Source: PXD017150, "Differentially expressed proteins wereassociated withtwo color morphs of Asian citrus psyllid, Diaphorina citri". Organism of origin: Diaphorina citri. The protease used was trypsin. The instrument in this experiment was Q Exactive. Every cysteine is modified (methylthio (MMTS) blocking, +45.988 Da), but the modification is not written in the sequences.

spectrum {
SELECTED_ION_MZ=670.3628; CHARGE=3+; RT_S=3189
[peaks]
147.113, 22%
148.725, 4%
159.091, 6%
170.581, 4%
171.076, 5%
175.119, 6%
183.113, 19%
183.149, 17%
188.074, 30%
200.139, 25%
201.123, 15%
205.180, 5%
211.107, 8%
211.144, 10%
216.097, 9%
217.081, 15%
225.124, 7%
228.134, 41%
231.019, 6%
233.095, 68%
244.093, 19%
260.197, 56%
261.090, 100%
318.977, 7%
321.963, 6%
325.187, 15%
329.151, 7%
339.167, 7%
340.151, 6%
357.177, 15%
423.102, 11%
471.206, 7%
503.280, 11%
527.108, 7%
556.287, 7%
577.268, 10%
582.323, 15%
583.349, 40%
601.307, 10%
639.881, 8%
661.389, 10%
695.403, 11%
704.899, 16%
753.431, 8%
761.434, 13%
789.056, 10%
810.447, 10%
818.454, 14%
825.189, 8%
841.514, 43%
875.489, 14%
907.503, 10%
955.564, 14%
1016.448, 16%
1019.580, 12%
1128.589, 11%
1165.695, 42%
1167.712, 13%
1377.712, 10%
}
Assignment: MEINLNEPLNPIKQDIK
Certainty: 0.99
Other contenders: none close
Chemical formula: C88H149N23O28S
Matched intensity: 64%
Bonds covered: 10 of 16
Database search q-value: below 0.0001
Taxon: Diaphorina citri
Order not fixed by the main ion series: M1-E2, N6-E7, P8-L9, P11-K13, Q14-D15
What each peak is: 147.113 y_1+ | 260.197 y_2+ | 503.280 y_4+ | 841.514 y_7+ | 955.564 y_8+ | 1165.695 y_10+ | 583.349 y_10++ | 704.899 y_12++ | 761.434 y_13++ | 818.454 y_14++ | 261.090 b_2+ | 601.307 b_5+ | 233.095 a_2+ | 183.149 PL-CO internal | 200.139 IN-CO internal | 211.144 PL internal | 216.097 NE-CO internal | 228.134 IN internal | 244.093 NE internal | 325.187 PLN internal | 339.167 EIN-H2O internal | 357.177 EIN internal | 582.323 PIKQD internal